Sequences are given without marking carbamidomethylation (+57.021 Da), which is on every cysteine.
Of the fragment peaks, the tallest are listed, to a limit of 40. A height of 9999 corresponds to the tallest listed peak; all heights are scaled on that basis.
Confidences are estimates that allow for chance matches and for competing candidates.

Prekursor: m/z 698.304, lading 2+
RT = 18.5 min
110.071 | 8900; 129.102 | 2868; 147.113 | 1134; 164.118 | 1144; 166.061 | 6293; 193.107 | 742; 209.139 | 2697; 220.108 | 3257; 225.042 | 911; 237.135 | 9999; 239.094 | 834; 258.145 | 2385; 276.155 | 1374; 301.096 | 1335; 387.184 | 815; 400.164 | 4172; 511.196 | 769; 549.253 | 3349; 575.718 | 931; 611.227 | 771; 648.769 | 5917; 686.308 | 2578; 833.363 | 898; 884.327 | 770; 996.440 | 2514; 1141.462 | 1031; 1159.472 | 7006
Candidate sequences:
1. VHM[Dioxidation]YFHSGEEK: 90%
Calculated monoisotopic mass: 1394.5925 Da | Backbone bonds with an ion: 7 of 10 | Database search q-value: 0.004 | From protein: Superoxide dismutase copper/zinc binding domain-containing protein (DPMN_117744, A0A9D4JL19) | Observed mass: 1394.593 Da
Interpreted peaks:
mz,ion
237.135,b_2
110.071,immonium H
1159.472,y_9
648.769,y_10²⁺
400.164,b_3
549.253,y_5
129.102,y_1-H2O
209.139,a_2
686.308,y_6
996.440,y_8
258.145,y_2-H2O
276.155,y_2
301.096,int. HM[Dioxidation]
147.113,y_1
1141.462,y_9-H2O
387.184,y_3-H2O
611.227,int. HM[Dioxidation]YF

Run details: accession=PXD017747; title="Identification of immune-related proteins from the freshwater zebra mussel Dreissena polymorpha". Taxonomy: Dreissena polymorpha. Digest: trypsin. Measured on Q Exactive HF.